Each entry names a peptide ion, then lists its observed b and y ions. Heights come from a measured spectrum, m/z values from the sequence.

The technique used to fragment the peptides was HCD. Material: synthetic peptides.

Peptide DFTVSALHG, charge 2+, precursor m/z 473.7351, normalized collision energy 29
-----
mz 213.098 intensity 662 (y(2))
mz 263.103 intensity 533 (b(2))
mz 292.164 intensity 18 (y(6)++)
mz 326.182 intensity 115 (y(3))
mz 342.687 intensity 34 (y(7)++)
mz 364.150 intensity 274 (b(3))
mz 397.219 intensity 122 (y(4))
mz 416.222 intensity 11 (y(8)++)
mz 484.251 intensity 999 (y(5))
mz 550.251 intensity 9 (b(5))
mz 583.320 intensity 572 (y(6))
mz 684.367 intensity 972 (y(7))
-----

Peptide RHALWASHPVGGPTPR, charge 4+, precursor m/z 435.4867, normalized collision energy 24
-----
mz 147.587 intensity 32 (b(2)++)
mz 175.119 intensity 39 (y(1))
mz 183.106 intensity 100 (b(3)++)
mz 235.640 intensity 59 (y(4)++)
mz 239.648 intensity 208 (b(4)++)
mz 272.172 intensity 89 (y(2))
mz 294.167 intensity 129 (b(2))
mz 320.503 intensity 31 (b(8)+++)
mz 332.688 intensity 127 (b(5)++)
mz 342.195 intensity 20 (y(7)++)
mz 352.854 intensity 20 (b(9)+++)
mz 365.204 intensity 477 (b(3))
mz 368.206 intensity 58 (b(6)++)
mz 373.219 intensity 37 (y(3))
mz 385.877 intensity 113 (b(10)+++)
mz 390.722 intensity 368 (y(8)++)
mz 404.884 intensity 19 (b(11)+++)
mz 411.722 intensity 30 (b(7)++)
mz 421.219 intensity 116 (y(12)+++)
mz 423.892 intensity 49 (b(12)+++)
mz 458.914 intensity 31 (y(13)+++)
mz 459.251 intensity 88 (y(9)++)
mz 470.272 intensity 53 (y(4))
mz 478.288 intensity 335 (b(4))
mz 480.252 intensity 175 (b(8)++)
mz 489.925 intensity 11 (b(14)+++)
mz 502.767 intensity 126 (y(10)++)
mz 522.276 intensity 12 (b(15)+++)
mz 527.294 intensity 60 (y(5))
mz 528.279 intensity 12 (y(15)+++)
mz 538.286 intensity 554 (y(11)++)
mz 578.312 intensity 22 (b(10)++)
mz 584.315 intensity 526 (y(6))
mz 606.823 intensity 12 (b(11)++)
mz 631.325 intensity 999 (y(12)++)
mz 635.334 intensity 126 (b(12)++)
mz 664.368 intensity 19 (b(5))
mz 683.383 intensity 59 (y(7))
mz 687.867 intensity 47 (y(13)++)
mz 723.386 intensity 21 (y(14)++)
mz 735.405 intensity 29 (b(6))
mz 780.436 intensity 241 (y(8))
mz 822.437 intensity 86 (b(7))
-----

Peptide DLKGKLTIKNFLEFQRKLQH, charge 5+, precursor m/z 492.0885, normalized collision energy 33
-----
mz 156.077 intensity 999 (y(1))
mz 229.118 intensity 118 (b(2))
mz 284.135 intensity 13 (y(2))
mz 319.519 intensity 20 (y(7)+++)
mz 328.211 intensity 35 (b(6)++)
mz 397.219 intensity 25 (y(3))
mz 414.235 intensity 22 (b(4))
mz 420.255 intensity 17 (b(11)+++)
mz 478.775 intensity 160 (y(7)++)
mz 487.265 intensity 22 (y(11)+++)
mz 499.324 intensity 37 (b(9)++)
mz 529.963 intensity 47 (y(12)+++)
mz 542.330 intensity 41 (b(5))
mz 543.296 intensity 386 (y(8)++)
mz 556.345 intensity 40 (b(10)++)
mz 599.838 intensity 129 (y(9)++)
mz 601.341 intensity 54 (y(14)+++)
mz 629.880 intensity 49 (b(11)++)
mz 639.035 intensity 35 (y(15)+++)
mz 673.372 intensity 59 (y(10)++)
mz 700.741 intensity 23 (y(17)+++)
mz 730.394 intensity 57 (y(11)++)
mz 794.441 intensity 65 (y(12)++)
-----

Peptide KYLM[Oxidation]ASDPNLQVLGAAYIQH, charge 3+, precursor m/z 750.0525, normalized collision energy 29
-----
mz 156.077 intensity 315 (y(1))
mz 284.135 intensity 242 (y(2))
mz 397.219 intensity 208 (y(3))
mz 405.250 intensity 34 (b(3))
mz 436.735 intensity 49 (y(8)++)
mz 461.721 intensity 42 (b(8)++)
mz 518.742 intensity 249 (b(9)++)
mz 552.285 intensity 95 (b(4))
mz 560.283 intensity 223 (y(4))
mz 575.284 intensity 466 (b(10)++)
mz 623.322 intensity 58 (b(5))
mz 631.320 intensity 279 (y(5))
mz 639.313 intensity 308 (b(11)++)
mz 688.848 intensity 247 (b(12)++)
mz 702.357 intensity 175 (y(6))
mz 710.354 intensity 93 (b(6))
mz 745.390 intensity 24 (b(13)++)
mz 759.378 intensity 999 (y(7))
mz 773.900 intensity 52 (b(14)++)
mz 825.381 intensity 428 (b(7))
mz 872.462 intensity 664 (y(8))
mz 971.531 intensity 293 (y(9))
mz 1036.477 intensity 604 (b(9))
mz 1099.589 intensity 60 (y(10))
mz 1149.561 intensity 195 (b(10))
mz 1277.620 intensity 91 (b(11))
-----

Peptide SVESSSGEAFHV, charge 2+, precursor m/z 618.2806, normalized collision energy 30
-----
mz 118.086 intensity 112 (y(1))
mz 187.108 intensity 999 (b(2))
mz 255.145 intensity 603 (y(2))
mz 316.150 intensity 326 (b(3))
mz 402.214 intensity 176 (y(3))
mz 473.251 intensity 458 (y(4))
mz 659.315 intensity 360 (y(6))
mz 746.347 intensity 385 (y(7))
mz 833.379 intensity 373 (y(8))
mz 920.411 intensity 705 (y(9))
mz 1049.453 intensity 768 (y(10))
-----

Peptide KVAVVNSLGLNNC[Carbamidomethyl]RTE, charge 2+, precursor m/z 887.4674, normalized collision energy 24
-----
mz 228.171 intensity 142 (b(2))
mz 299.208 intensity 245 (b(3))
mz 398.276 intensity 515 (b(4))
mz 497.345 intensity 558 (b(5))
mz 565.240 intensity 106 (y(4))
mz 679.283 intensity 199 (y(5))
mz 698.420 intensity 168 (b(7))
mz 763.417 intensity 265 (b(14)++)
mz 773.886 intensity 197 (y(14)++)
mz 793.326 intensity 412 (y(6))
mz 811.504 intensity 473 (b(8))
mz 813.941 intensity 460 (b(15)++)
mz 823.420 intensity 204 (y(15)++)
mz 906.410 intensity 194 (y(7))
mz 963.431 intensity 999 (y(8))
mz 981.609 intensity 129 (b(10))
mz 1076.515 intensity 309 (y(9))
mz 1163.547 intensity 272 (y(10))
mz 1277.590 intensity 599 (y(11))
mz 1376.659 intensity 362 (y(12))
mz 1546.764 intensity 135 (y(14))
-----